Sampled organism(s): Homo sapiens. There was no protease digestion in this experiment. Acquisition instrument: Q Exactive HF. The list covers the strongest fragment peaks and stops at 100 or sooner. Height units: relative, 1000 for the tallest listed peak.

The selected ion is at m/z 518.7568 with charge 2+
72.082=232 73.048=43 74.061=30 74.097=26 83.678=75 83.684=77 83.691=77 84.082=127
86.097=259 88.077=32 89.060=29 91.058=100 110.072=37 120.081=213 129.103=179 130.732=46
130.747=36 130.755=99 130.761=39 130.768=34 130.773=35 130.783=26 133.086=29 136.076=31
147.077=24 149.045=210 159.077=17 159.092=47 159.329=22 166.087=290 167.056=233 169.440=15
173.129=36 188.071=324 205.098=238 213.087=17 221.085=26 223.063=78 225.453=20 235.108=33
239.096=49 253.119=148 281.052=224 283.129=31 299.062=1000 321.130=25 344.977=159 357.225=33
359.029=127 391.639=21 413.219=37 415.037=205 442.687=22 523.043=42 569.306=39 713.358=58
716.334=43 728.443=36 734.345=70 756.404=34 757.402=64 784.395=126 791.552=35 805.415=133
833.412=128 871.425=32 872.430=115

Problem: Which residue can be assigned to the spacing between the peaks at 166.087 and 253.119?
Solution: The observed gap, 87.032, agrees with the residue mass of serine (S), 87.032.

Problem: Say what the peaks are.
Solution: imm L/I = 86.097, imm F = 120.081, y1 = 166.087, a2 = 173.129, y2-H2O = 235.108, y2 = 253.119, b3 = 357.225, b5 = 569.306, b7 = 713.358, a8 = 756.404, b8 = 784.395, b9 = 871.425

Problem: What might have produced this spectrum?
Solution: LSRPDGSASF
Match probability: 0.99
Close rivals: none

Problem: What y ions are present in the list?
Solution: y1 and y2.